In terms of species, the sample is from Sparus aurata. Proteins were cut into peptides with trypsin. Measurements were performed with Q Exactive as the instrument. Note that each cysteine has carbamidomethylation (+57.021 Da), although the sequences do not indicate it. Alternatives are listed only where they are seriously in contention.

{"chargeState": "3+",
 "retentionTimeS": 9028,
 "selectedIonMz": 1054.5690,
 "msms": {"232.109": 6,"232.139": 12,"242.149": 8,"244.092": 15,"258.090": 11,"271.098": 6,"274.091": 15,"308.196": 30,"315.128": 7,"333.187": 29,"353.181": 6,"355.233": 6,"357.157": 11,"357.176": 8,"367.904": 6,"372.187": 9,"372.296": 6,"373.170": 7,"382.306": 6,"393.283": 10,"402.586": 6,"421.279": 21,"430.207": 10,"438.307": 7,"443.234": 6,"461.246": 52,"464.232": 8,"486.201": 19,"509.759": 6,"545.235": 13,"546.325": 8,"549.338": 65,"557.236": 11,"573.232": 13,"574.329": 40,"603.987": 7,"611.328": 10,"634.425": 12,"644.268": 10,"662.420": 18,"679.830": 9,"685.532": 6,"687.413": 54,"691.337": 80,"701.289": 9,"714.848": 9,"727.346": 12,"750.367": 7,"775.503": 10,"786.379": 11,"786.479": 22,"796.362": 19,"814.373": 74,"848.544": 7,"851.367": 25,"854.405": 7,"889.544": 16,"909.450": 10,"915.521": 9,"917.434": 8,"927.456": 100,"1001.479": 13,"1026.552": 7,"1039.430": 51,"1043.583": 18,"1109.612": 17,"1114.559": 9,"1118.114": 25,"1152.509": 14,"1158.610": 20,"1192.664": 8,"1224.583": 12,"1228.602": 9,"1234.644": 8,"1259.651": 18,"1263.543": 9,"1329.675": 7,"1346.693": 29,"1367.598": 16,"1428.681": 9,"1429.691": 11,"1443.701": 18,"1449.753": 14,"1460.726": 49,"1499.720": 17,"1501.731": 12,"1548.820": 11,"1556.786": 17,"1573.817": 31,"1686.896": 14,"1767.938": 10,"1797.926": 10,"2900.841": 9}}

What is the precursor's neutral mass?
Result 3160.685 Da; calc: (m/z − 1.00728) × 3.

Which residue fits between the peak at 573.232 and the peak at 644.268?
Here the gap is 71.036, a match for alanine (A) with its residue mass of 71.037.

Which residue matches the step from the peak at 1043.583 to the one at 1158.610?
The match is aspartate (D): gap 115.027, residue mass 115.027.

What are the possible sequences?
SPCVEAGLIPPLIQLLNSTDQEVLLQTGR, probability 99%

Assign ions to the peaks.
- 232.139: y2
- 242.149: IQ internal
- 244.092: DQ internal
- 258.090: PC internal
- 308.196: IPP internal
- 333.187: y3
- 355.233: LIQ internal
- 357.157: PCV internal
- 357.176: QEV internal
- 421.279: LIPP internal
- 443.234: y4-18
- 461.246: y4
- 486.201: PCVE internal
- 545.235: a5
- 549.338: PPLIQ internal
- 557.236: PCVEA internal
- 573.232: b5
- 574.329: y5
- 644.268: b6
- 662.420: PPLIQL internal
- 687.413: y6
- 701.289: b7
- 786.379: a8
- 786.479: y7
- 796.362: b8-18
- 814.373: b8
- 909.450: b9-18
- 915.521: y8
- 927.456: b9
- 1026.552: y9-17
- 1043.583: y9
- 1109.612: y20-17^2
- 1118.114: y20^2
- 1158.610: y10
- 1234.644: b12
- 1259.651: y11
- 1346.693: y12
- 1443.701: y13-17
- 1460.726: y13
- 1556.786: y14-17
- 1573.817: y14
- 1686.896: y15
- 1797.926: y16-17